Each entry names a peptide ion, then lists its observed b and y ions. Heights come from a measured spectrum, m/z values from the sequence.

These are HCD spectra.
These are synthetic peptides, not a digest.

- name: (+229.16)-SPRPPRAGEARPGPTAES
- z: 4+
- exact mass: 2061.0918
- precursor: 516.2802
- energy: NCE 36
mz & I(rel) & Ion \\
106.050 & 0.450 & y1 \\
235.092 & 0.040 & y2 \\
285.682 & 0.330 & b3 2+ \\
307.526 & 0.050 & b6 3+ \\
317.202 & 0.050 & b1 \\
331.205 & 0.010 & b7 3+ \\
350.212 & 0.020 & b8 3+ \\
393.226 & 0.090 & b9 3+ \\
460.785 & 0.030 & b6 2+ \\
468.939 & 0.100 & b11 3+ \\
501.290 & 0.040 & b12 3+ \\
520.297 & 0.030 & b13 3+ \\
570.356 & 0.010 & b3 \\
582.640 & 0.010 & y17 3+ \\
586.330 & 0.260 & b15 3+ \\
589.336 & 0.070 & b9 2+ \\
610.010 & 0.700 & b16 3+ \\
653.024 & 1.000 & b17 3+ \\
658.304 & 0.020 & y7 \\
698.352 & 0.020 & y14 2+ \\
746.879 & 0.190 & y15 2+ \\
885.442 & 0.030 & y9 \\
//

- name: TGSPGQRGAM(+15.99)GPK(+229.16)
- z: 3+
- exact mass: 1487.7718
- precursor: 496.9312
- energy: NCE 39
mz & I(rel) & Ion \\
159.076 & 0.698 & b2 \\
237.168 & 0.222 & y2 2+ \\
246.108 & 0.159 & b3 \\
265.679 & 0.032 & y3 2+ \\
376.276 & 0.238 & y1 \\
473.328 & 0.302 & y2 \\
481.276 & 0.048 & y7 2+ \\
530.350 & 0.413 & y3 \\
545.305 & 0.254 & y8 2+ \\
573.816 & 0.968 & y9 2+ \\
622.343 & 1.000 & y10 2+ \\
665.859 & 0.111 & y11 2+ \\
694.369 & 0.079 & y12 2+ \\
805.444 & 0.032 & y6 \\
//

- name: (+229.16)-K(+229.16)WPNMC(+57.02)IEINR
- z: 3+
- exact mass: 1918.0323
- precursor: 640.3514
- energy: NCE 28
mz & I(rel) & Ion \\
175.119 & 0.500 & y1 \\
289.162 & 0.040 & y2 \\
294.218 & 0.360 & b1 2+ \\
387.257 & 1.000 & b2 2+ \\
402.246 & 0.380 & y3 \\
435.784 & 0.070 & b3 2+ \\
492.805 & 0.350 & b4 2+ \\
531.289 & 0.140 & y4 \\
558.325 & 0.290 & b5 2+ \\
573.773 & 0.170 & y9 2+ \\
587.428 & 0.150 & b1 \\
638.341 & 0.580 & b6 2+ \\
644.373 & 0.140 & y5 \\
666.813 & 0.070 & y10 2+ \\
694.883 & 0.340 & b7 2+ \\
759.404 & 0.930 & b8 2+ \\
773.507 & 0.070 & b2 \\
804.403 & 0.160 & y6 \\
815.946 & 0.280 & b9 2+ \\
872.968 & 0.310 & b10 2+ \\
935.444 & 0.130 & y7 \\
1049.487 & 0.070 & y8 \\
1146.539 & 0.250 & y9 \\
1332.619 & 0.040 & y10 \\
//

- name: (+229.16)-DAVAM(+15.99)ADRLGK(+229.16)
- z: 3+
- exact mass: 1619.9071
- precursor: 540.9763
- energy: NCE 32
mz & I(rel) & Ion \\
273.694 & 0.030 & y3 2+ \\
345.197 & 0.180 & b1 \\
351.745 & 1.000 & y4 2+ \\
376.276 & 0.070 & y1 \\
409.258 & 0.050 & y5 2+ \\
416.234 & 0.090 & b2 \\
433.297 & 0.540 & y2 \\
444.777 & 0.120 & y6 2+ \\
515.303 & 0.200 & b3 \\
538.274 & 0.190 & b8 2+ \\
546.381 & 0.400 & y3 \\
553.813 & 0.050 & y8 2+ \\
586.340 & 0.280 & b4 \\
594.816 & 0.030 & b9 2+ \\
603.347 & 0.040 & y9 2+ \\
623.327 & 0.020 & b10 2+ \\
638.866 & 0.210 & y10 2+ \\
804.412 & 0.020 & b6 \\
919.439 & 0.150 & b7 \\
//

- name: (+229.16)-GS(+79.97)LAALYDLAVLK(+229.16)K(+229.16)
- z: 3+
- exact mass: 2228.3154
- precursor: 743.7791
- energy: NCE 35
mz & I(rel) & Ion \\
287.192 & 0.140 & b1 \\
367.270 & 0.060 & y2 2+ \\
376.276 & 0.400 & y1 \\
423.812 & 0.210 & y3 2+ \\
454.190 & 0.160 & b2 \\
473.347 & 0.310 & y4 2+ \\
508.865 & 0.200 & y5 2+ \\
565.407 & 1.000 & y6 2+ \\
622.921 & 0.100 & y7 2+ \\
638.311 & 0.170 & b4 \\
704.452 & 0.210 & y8 2+ \\
709.348 & 0.230 & b5 \\
733.534 & 0.320 & y2 \\
760.994 & 0.170 & y9 2+ \\
796.513 & 0.280 & y10 2+ \\
822.432 & 0.170 & b6 \\
832.032 & 0.230 & y11 2+ \\
846.618 & 0.320 & y3 \\
888.574 & 0.330 & y12 2+ \\
945.686 & 0.200 & y4 \\
972.073 & 0.030 & y13 2+ \\
985.496 & 0.040 & b7 \\
1016.723 & 0.140 & y5 \\
1100.523 & 0.240 & b8 \\
1129.807 & 0.030 & y6 \\
1244.834 & 0.060 & y7 \\
1284.644 & 0.030 & b10 \\
1407.898 & 0.050 & y8 \\
//

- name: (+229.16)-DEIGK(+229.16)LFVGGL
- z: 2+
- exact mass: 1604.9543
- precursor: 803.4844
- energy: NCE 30
mz & I(rel) & Ion \\
189.123 & 0.010 & y2 \\
345.197 & 0.130 & b1 \\
474.240 & 0.150 & b2 \\
492.282 & 0.010 & y5 \\
501.305 & 0.120 & b5 2+ \\
557.847 & 0.230 & b6 2+ \\
587.324 & 0.100 & b3 \\
631.381 & 0.650 & b7 2+ \\
680.916 & 1.000 & b8 2+ \\
709.426 & 0.280 & b9 2+ \\
737.937 & 0.240 & b10 2+ \\
962.624 & 0.020 & y7 \\
1001.603 & 0.030 & b5 \\
1019.645 & 0.090 & y8 \\
1114.687 & 0.020 & b6 \\
1132.729 & 0.050 & y9 \\
1261.772 & 0.080 & y10 \\
//

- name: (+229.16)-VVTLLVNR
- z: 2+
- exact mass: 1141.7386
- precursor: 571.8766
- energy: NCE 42
mz & I(rel) & Ion \\
175.119 & 1.000 & y1 \\
289.162 & 0.159 & y2 \\
329.239 & 0.795 & b1 \\
388.230 & 0.102 & y3 \\
428.307 & 0.432 & b2 \\
501.314 & 0.102 & y4 \\
529.355 & 0.716 & b3 \\
642.439 & 0.886 & b4 \\
715.446 & 0.182 & y6 \\
755.523 & 0.489 & b5 \\
814.515 & 0.307 & y7 \\
854.591 & 0.068 & b6 \\
//

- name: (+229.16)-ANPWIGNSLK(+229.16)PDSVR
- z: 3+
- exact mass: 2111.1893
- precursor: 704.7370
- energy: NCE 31
mz & I(rel) & Ion \\
175.119 & 0.400 & y1 \\
301.207 & 0.200 & b1 \\
361.219 & 0.800 & y3 \\
415.250 & 0.400 & b2 \\
573.299 & 0.200 & y5 \\
651.372 & 0.400 & y10 2+ \\
770.456 & 0.600 & b10 2+ \\
811.466 & 0.200 & b5 \\
849.480 & 0.600 & y13 2+ \\
876.496 & 1.000 & b12 2+ \\
906.502 & 0.200 & y14 2+ \\
969.546 & 0.400 & b14 2+ \\
//

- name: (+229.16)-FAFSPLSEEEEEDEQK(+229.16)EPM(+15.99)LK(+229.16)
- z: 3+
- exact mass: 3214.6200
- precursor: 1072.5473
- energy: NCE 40
mz & I(rel) & Ion \\
376.276 & 0.521 & y1 \\
377.239 & 0.830 & b1 \\
448.276 & 1.000 & b2 \\
489.360 & 0.266 & y2 \\
595.344 & 0.766 & b3 \\
682.376 & 0.840 & b4 \\
733.448 & 0.106 & y4 \\
779.429 & 0.032 & b5 \\
862.491 & 0.021 & y5 \\
892.513 & 0.213 & b6 \\
979.545 & 0.117 & b7 \\
1108.588 & 0.128 & b8 \\
1177.576 & 0.053 & b16 2+ \\
1237.630 & 0.106 & b9 \\
1242.097 & 0.043 & b17 2+ \\
1290.623 & 0.021 & b18 2+ \\
1366.673 & 0.064 & b10 \\
1495.715 & 0.043 & b11 \\
1624.758 & 0.032 & b12 \\
1739.785 & 0.064 & b13 \\
1868.828 & 0.021 & b14 \\
1996.886 & 0.021 & b15 \\
//

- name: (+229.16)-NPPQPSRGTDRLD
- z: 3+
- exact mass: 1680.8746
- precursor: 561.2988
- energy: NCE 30
mz & I(rel) & Ion \\
134.045 & 0.090 & y1 \\
247.129 & 0.056 & y2 \\
344.213 & 0.943 & b1 \\
403.230 & 0.449 & y3 \\
441.266 & 0.180 & b2 \\
503.785 & 0.191 & b7 2+ \\
508.760 & 0.067 & y9 2+ \\
582.820 & 0.045 & b9 2+ \\
621.315 & 0.090 & y11 2+ \\
640.333 & 0.742 & b10 2+ \\
666.377 & 0.326 & b4 \\
669.842 & 1.000 & y12 2+ \\
676.326 & 0.202 & y6 \\
//

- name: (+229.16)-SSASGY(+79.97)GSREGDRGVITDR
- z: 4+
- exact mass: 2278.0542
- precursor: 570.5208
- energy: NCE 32
mz & I(rel) & Ion \\
175.119 & 0.520 & y1 \\
391.194 & 0.060 & y3 \\
404.234 & 0.040 & b2 \\
408.738 & 0.270 & y7 2+ \\
454.236 & 0.030 & y12 3+ \\
475.271 & 0.110 & b3 \\
494.762 & 0.140 & y9 2+ \\
504.278 & 0.110 & y4 \\
540.572 & 0.210 & b13 3+ \\
559.283 & 0.110 & y10 2+ \\
562.303 & 0.030 & b4 \\
573.260 & 0.050 & y15 3+ \\
581.758 & 0.070 & b9 2+ \\
602.271 & 0.060 & y16 3+ \\
619.325 & 0.070 & b5 \\
630.297 & 0.060 & b16 3+ \\
646.279 & 0.100 & b10 2+ \\
654.960 & 0.060 & y18 3+ \\
660.367 & 0.110 & y6 \\
663.979 & 0.040 & b17 3+ \\
702.321 & 1.000 & b18 3+ \\
732.304 & 0.260 & b12 2+ \\
//

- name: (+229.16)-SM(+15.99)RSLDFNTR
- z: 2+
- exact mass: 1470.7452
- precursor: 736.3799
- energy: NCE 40
mz & I(rel) & Ion \\
175.119 & 0.456 & y1 \\
276.167 & 0.100 & y2 \\
317.202 & 0.111 & b1 \\
390.210 & 0.044 & y3 \\
504.765 & 0.056 & y8 2+ \\
537.278 & 1.000 & y4 \\
652.305 & 0.078 & y5 \\
765.389 & 0.100 & y6 \\
852.421 & 0.144 & y7 \\
935.482 & 0.022 & b6 \\
1008.522 & 0.011 & y8 \\
//

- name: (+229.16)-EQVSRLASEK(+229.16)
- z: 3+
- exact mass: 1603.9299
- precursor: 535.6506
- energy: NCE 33
mz & I(rel) & Ion \\
296.679 & 0.077 & y3 2+ \\
359.213 & 0.487 & b1 \\
376.276 & 0.872 & y1 \\
415.240 & 0.949 & b5 2+ \\
466.790 & 0.103 & y6 2+ \\
471.782 & 0.179 & b6 2+ \\
487.271 & 0.410 & b2 \\
505.318 & 0.461 & y2 \\
507.301 & 0.128 & b7 2+ \\
510.306 & 0.154 & y7 2+ \\
550.817 & 0.103 & b8 2+ \\
559.840 & 0.128 & y8 2+ \\
586.340 & 0.641 & b3 \\
592.350 & 1.000 & y3 \\
615.338 & 0.333 & b9 2+ \\
623.869 & 0.410 & y9 2+ \\
663.387 & 0.744 & y4 \\
673.372 & 0.154 & b4 \\
776.472 & 0.564 & y5 \\
//

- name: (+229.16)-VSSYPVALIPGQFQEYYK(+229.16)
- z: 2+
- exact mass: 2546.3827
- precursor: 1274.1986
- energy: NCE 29
mz & I(rel) & Ion \\
329.239 & 0.060 & b1 \\
376.276 & 0.110 & y1 \\
416.271 & 0.060 & b2 \\
503.303 & 0.130 & b3 \\
539.339 & 0.050 & y2 \\
666.366 & 0.380 & b4 \\
694.856 & 0.020 & y9 2+ \\
702.402 & 0.080 & y3 \\
763.419 & 0.020 & b5 \\
831.445 & 0.040 & y4 \\
862.487 & 0.120 & b6 \\
933.524 & 0.190 & b7 \\
941.519 & 0.020 & y14 2+ \\
959.504 & 0.030 & y5 \\
1046.608 & 0.360 & b8 \\
1106.572 & 0.050 & y6 \\
1159.692 & 0.630 & b9 \\
1234.631 & 0.020 & y7 \\
1291.652 & 0.040 & y8 \\
1388.705 & 1.000 & y9 \\
1441.825 & 0.020 & b12 \\
1501.789 & 0.140 & y10 \\
1614.873 & 0.080 & y11 \\
1685.910 & 0.060 & y12 \\
1845.995 & 0.020 & b15 \\
1882.031 & 0.160 & y14 \\
//